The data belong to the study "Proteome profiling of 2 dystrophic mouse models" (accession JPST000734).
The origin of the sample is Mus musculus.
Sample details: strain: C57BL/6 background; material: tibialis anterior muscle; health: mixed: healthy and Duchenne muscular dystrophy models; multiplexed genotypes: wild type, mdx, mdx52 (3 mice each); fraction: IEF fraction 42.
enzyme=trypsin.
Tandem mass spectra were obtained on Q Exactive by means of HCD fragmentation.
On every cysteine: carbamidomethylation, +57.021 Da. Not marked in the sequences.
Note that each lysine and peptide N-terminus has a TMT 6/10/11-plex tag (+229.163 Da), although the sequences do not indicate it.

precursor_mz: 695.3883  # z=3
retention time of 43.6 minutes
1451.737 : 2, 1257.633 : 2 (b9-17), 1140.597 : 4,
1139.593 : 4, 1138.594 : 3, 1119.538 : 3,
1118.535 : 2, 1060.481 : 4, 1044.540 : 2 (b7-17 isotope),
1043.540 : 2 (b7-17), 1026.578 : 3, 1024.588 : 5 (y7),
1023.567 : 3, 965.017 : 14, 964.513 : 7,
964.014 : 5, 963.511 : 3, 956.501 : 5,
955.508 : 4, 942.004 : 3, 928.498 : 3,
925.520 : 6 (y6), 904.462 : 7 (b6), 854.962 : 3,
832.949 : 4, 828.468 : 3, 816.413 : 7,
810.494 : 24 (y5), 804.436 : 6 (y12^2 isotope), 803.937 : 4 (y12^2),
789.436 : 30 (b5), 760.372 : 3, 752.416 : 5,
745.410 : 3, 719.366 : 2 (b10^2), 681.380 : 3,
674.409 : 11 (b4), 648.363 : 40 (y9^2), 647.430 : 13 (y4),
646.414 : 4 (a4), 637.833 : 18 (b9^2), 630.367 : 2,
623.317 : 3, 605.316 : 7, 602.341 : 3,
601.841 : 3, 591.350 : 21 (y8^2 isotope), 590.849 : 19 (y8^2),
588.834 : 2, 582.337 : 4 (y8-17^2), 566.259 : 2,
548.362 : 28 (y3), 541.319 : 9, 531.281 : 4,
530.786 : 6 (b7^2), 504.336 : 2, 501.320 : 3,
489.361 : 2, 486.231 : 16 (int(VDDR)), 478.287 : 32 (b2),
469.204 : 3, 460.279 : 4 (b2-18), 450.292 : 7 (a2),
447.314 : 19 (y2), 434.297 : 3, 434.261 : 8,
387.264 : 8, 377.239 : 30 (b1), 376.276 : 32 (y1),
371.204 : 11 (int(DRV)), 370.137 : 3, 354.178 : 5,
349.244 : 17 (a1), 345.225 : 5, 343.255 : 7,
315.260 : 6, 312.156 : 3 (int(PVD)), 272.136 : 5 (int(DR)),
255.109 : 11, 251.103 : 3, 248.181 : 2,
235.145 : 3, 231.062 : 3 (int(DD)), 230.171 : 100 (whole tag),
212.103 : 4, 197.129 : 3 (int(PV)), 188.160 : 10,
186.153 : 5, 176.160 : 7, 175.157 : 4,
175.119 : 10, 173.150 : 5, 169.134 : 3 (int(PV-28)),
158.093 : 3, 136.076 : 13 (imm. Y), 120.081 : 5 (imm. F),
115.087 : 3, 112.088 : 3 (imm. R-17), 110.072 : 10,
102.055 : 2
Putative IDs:
1. FTPVDDRVDYVTAK, near certain, 99%
Chemical formula: C89[13C]8H152N20[15N]2O28
Theoretical neutral mass: 2083.1356 Da
Mass error: +3.6 ppm
Intensity explained: 67%
Cleavages seen: 12 of 13
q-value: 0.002
Taxon: Mus musculus
Peptide ends: one end was not made by the enzyme